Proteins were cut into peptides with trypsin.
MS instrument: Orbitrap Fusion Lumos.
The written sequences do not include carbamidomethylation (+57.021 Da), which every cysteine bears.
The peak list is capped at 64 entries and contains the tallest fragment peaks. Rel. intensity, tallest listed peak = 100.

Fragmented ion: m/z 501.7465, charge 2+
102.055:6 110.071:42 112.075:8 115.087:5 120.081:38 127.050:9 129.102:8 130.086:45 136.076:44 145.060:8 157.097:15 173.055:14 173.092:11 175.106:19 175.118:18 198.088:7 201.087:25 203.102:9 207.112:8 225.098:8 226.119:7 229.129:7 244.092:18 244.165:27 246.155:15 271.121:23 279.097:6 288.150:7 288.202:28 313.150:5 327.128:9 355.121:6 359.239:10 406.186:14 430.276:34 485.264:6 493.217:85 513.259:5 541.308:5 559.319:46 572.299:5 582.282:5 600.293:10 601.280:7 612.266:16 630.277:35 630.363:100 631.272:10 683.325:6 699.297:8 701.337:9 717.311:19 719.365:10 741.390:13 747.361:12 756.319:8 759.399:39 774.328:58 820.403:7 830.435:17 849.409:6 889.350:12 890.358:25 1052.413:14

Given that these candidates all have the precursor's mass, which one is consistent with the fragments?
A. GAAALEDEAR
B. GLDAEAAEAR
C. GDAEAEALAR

C

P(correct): 99%
Fragment annotation: [(102.055, "immonium E"), (145.060, "a2"), (173.055, "b2"), (175.118, "y1"), (229.129, "y2-NH3"), (244.092, "b3"), (246.155, "y2"), (355.121, "b4-H2O"), (359.239, "y3"), (430.276, "y4"), (541.308, "y5-H2O"), (559.319, "y5"), (741.390, "y7-H2O"), (759.399, "y7"), (830.435, "y8")]